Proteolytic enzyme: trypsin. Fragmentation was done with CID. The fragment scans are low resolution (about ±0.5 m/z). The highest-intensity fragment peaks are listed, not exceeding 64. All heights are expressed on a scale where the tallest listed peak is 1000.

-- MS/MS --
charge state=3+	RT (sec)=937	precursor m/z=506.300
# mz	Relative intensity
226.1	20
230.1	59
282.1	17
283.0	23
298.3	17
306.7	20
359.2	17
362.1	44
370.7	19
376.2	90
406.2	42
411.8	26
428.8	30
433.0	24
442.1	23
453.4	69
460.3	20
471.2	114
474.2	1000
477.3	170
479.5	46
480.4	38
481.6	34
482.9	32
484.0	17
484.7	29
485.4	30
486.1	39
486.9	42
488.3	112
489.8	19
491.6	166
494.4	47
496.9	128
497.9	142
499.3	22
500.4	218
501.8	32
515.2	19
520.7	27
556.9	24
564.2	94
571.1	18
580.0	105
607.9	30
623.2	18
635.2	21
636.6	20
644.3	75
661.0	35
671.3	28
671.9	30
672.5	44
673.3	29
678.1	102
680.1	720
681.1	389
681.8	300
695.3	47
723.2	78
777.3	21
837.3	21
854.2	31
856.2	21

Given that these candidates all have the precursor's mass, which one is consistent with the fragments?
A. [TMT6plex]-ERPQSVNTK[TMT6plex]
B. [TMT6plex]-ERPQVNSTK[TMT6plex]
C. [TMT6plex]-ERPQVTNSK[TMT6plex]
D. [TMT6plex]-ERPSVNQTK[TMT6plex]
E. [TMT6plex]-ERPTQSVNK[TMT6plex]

Answer: B
Matched b and y ions: 12 for A, 15 for B, 12 for C, 10 for D and 8 for E.

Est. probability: 0.99
Peak identities: 376.2 (y_1), 453.4 (y_6++), 477.3 (y_2 or b_6++), 500.4 (precursor-H2O+++), 501.8 (y_7++), 520.7 (b_7++), 564.2 (y_3), 580.0 (y_8++), 678.1 (y_4), 777.3 (y_5)